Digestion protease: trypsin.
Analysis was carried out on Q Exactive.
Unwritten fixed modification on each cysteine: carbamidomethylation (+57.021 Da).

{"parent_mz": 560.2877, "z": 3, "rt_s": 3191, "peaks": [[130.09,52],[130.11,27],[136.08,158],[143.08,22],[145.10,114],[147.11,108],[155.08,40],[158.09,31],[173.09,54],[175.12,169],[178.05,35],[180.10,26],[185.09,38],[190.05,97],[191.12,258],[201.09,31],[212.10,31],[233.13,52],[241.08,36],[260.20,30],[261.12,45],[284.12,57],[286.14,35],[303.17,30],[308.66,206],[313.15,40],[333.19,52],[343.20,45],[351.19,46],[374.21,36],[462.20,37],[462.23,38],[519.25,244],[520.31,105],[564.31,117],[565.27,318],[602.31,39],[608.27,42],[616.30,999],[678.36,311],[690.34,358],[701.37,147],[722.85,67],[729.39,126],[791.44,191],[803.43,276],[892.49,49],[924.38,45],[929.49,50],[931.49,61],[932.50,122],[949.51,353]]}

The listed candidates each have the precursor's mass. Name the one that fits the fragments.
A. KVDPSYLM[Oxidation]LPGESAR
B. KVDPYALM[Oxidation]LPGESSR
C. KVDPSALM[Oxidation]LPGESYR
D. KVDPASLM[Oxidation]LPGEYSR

A

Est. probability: 0.99
Explained peaks: y1 (175.12); y3 (333.19); y4 (462.23); y5 (519.25); y6 (616.30); y6²⁺ (308.66); y7 (729.39); b3 (343.20); b6 (690.34); b7 (803.43); y1-NH3 (158.09); internal PG (155.08); internal PS (185.09); internal PGE (284.12); internal LM[Oxidation]L (374.21); internal PSYLM[Oxidation] (608.27); imm. Y (136.08)